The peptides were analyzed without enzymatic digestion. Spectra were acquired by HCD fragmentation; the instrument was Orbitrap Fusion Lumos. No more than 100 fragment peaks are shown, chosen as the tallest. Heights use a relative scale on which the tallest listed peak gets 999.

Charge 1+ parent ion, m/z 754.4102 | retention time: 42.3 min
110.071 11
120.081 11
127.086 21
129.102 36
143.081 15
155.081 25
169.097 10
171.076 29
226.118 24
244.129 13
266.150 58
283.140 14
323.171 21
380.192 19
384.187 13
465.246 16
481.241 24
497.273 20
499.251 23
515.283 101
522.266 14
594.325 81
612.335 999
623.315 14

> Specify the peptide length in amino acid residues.
Peptide length = 9 residues.

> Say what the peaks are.
mz,ion
515.283,y6
612.335,y7 +P
143.081,b2 +AA
465.246,b6
522.266,b7 +G
623.315,b8 +T
497.273,y6-H2O
594.325,y7-H2O
169.097,internal AP
226.118,internal PAG
266.150,internal APP
283.140,internal PAGG
323.171,internal PPAG
380.192,internal PPAGG
384.187,internal PAGGT
481.241,internal PPAGGT

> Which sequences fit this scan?
AAPPAGGTL (highly likely, 90%); else AAIEHTI (less likely, 10%)

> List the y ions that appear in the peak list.
y6 and y7.